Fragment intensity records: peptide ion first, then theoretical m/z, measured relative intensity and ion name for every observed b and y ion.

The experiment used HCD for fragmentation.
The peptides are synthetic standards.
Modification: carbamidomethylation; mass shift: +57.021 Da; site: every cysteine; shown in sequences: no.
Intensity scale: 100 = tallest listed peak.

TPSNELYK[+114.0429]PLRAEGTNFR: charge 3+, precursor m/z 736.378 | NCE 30
175.119: 6 "y1+"
199.108: 22 "b2+"
286.140: 6 "b3+"
400.183: 8 "b4+"
475.744: 4 "y8++"
529.225: 7 "b5+"
532.286: 7 "y9++"
580.812: 51 "y10++"
594.299: 6 "y5+"
642.309: 4 "b6+"
701.881: 45 "y11++"
783.413: 89 "y12++"
794.379: 5 "y7+"
807.418: 2 "b13++"
839.955: 79 "y13++"
904.476: 45 "y14++"
961.498: 50 "y15++"
1005.014: 100 "y16++"
1047.510: 3 "b8+"
1053.540: 10 "y17++"

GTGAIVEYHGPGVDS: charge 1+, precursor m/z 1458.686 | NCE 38
159.076: 14 "b2+"
216.098: 14 "b3+"
221.077: 8 "y2+"
287.135: 100 "b4+"
320.145: 5 "y3+"
400.219: 33 "b5+"
474.219: 59 "y5+"
499.287: 8 "b6+"
531.241: 32 "y6+"
628.330: 7 "b7+"
668.300: 48 "y7+"
831.363: 6 "y8+"
928.452: 10 "b9+"
985.474: 9 "b10+"

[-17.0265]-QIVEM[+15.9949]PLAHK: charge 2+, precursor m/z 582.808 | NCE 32
147.113: 17 "y1+"
225.123: 6 "b2+"
283.176: 2 "y5++"
284.172: 36 "y2+"
324.192: 46 "b3+"
355.209: 30 "y3+"
356.694: 5 "y6++"
453.234: 39 "b4+"
468.293: 5 "y4+"
470.750: 5 "y8++"
565.346: 100 "y5+"
600.270: 8 "b5+"
697.323: 2 "b6+"
712.381: 19 "y6+"
841.424: 13 "y7+"
940.492: 2 "y8+"

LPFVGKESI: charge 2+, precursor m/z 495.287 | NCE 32
132.102: 7 "y1+"
211.144: 19 "b2+"
219.134: 5 "y2+"
348.177: 2 "y3+"
358.213: 7 "b3+"
429.740: 5 "b8++"
438.745: 100 "y8++"
457.281: 2 "b4+"
476.271: 7 "y4+"
514.302: 1 "b5+"
533.293: 44 "y5+"
632.361: 53 "y6+"
771.440: 1 "b7+"
779.430: 46 "y7+"
858.472: 3 "b8+"
876.483: 16 "y8+"

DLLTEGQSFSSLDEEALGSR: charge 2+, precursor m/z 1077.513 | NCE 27
175.119: 13 "y1+"
229.118: 55 "b2+"
262.151: 8 "y2+"
319.172: 76 "y3+"
342.202: 50 "b3+"
432.257: 39 "y4+"
443.250: 37 "b4+"
503.294: 34 "y5+"
572.293: 16 "b5+"
629.314: 11 "b6+"
632.336: 16 "y6+"
757.373: 16 "b7+"
761.379: 29 "y7+"
844.405: 16 "b8+"
856.392: 8 "y16++"
876.406: 53 "y8+"
906.916: 32 "y17++"
963.458: 11 "y18++"
989.490: 29 "y9+"
991.473: 8 "b9+"
1076.522: 50 "y10+"
1163.554: 100 "y11+"
1165.537: 8 "b11+"
1310.622: 71 "y12+"
1397.654: 97 "y13+"
1525.713: 18 "y14+"
1582.734: 71 "y15+"
1711.777: 29 "y16+"
1812.825: 13 "y17+"

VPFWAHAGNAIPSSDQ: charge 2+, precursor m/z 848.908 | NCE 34
147.076: 29 "y1+"
197.128: 6 "b2+"
262.103: 17 "y2+"
344.197: 3 "b3+"
349.135: 12 "y3+"
436.167: 10 "y4+"
490.741: 9 "b9++"
526.259: 11 "b10++"
530.276: 3 "b4+"
533.220: 100 "y5+"
601.313: 7 "b5+"
646.304: 3 "y6+"
738.372: 13 "b6+"
809.409: 15 "b7+"
866.431: 4 "b8+"
980.474: 12 "b9+"
1051.511: 41 "b10+"
1164.595: 26 "b11+"

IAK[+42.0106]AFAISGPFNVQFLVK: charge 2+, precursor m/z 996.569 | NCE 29
147.113: 4 "y1+"
185.128: 5 "b2+"
246.181: 4 "y2+"
355.234: 80 "b3+"
359.265: 11 "y3+"
426.271: 31 "b4+"
506.334: 14 "y4+"
573.340: 23 "b5+"
634.392: 13 "y5+"
644.377: 38 "b6+"
733.461: 4 "y6+"
757.461: 6 "b7+"
847.504: 6 "y7+"
1091.625: 32 "y9+"
1148.646: 58 "y10+"
1235.678: 100 "y11+"
1348.762: 33 "y12+"
1419.799: 29 "y13+"
1566.868: 23 "y14+"
1637.905: 14 "y15+"

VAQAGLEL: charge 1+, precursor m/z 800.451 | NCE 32
171.113: 27 "b2+"
261.145: 12 "y2+"
299.171: 100 "b3+"
370.208: 36 "b4+"
374.229: 4 "y3+"
427.230: 31 "b5+"
502.287: 10 "y5+"
540.314: 27 "b6+"
630.346: 6 "y6+"
669.357: 13 "b7+"